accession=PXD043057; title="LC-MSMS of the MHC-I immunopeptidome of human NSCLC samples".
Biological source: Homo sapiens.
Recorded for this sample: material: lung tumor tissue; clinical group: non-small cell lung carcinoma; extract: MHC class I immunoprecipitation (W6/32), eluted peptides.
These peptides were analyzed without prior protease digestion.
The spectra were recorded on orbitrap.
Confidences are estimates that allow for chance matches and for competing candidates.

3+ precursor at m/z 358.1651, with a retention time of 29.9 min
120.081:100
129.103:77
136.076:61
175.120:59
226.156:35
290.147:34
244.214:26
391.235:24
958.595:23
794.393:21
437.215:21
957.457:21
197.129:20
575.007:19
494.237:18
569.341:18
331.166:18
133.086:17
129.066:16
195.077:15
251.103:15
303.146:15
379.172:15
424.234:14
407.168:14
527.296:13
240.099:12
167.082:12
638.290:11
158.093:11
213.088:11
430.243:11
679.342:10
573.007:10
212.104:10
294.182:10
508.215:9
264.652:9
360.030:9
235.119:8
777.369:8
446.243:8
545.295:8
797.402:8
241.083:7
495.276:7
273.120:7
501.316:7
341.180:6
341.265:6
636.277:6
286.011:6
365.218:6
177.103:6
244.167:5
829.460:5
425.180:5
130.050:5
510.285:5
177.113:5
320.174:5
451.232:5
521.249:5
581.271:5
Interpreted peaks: 175.120 (y1 +R), 290.147 (y2 +D), 437.215 (y3 +F), 494.237 (y4 +G), 581.271 (y5 +S), 638.290 (y6 +G), 794.393 (y7 +R), 957.457 (y8 +Y), 636.277 (b6), 158.093 (y1-NH3), 273.120 (y2-NH3), 777.369 (y7-NH3), 251.103 (a2), 120.081 (imm(F)), 136.076 (imm(Y))
Top hit: DYRGSGFDR
ID confidence: 99%
Runners-up: n/a
Molecular formula: C45H65N15O16
Calculated mass: 1071.4734 Da
Cleavages seen: 8 of 8
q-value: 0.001
Protein's organism: Homo sapiens